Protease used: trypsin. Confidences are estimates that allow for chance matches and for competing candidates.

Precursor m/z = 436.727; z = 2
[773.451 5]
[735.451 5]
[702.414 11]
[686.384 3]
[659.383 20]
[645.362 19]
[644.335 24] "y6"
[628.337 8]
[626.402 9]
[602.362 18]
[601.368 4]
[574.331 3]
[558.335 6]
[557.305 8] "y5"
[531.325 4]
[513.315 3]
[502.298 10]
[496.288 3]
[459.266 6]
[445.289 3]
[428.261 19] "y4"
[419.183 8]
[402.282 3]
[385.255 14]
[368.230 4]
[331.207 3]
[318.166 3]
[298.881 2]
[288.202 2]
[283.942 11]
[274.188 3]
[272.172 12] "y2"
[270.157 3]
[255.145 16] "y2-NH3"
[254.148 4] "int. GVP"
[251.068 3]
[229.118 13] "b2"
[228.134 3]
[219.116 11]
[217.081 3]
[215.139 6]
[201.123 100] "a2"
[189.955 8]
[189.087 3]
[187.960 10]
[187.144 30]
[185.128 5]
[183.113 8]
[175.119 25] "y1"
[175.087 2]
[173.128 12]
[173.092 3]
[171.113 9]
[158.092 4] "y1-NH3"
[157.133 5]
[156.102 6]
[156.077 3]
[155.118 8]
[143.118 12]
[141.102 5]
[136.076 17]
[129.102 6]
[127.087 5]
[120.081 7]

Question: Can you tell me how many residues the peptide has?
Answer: The peptide has 8 residues.

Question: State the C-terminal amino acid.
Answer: R (arginine).

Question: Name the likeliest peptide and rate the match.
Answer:
- DLSEGVPR 0.98

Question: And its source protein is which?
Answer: C-type lectin domain-containing protein (PTSG_10931, F2URF2, Salpingoeca rosetta), residues 281 to 288.

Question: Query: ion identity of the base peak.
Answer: The ion observed at m/z 201.123 is a2. It represents the first 2 residues (DL), charge 1+, minus CO.

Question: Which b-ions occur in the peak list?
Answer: b2.

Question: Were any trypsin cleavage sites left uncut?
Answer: None were missed.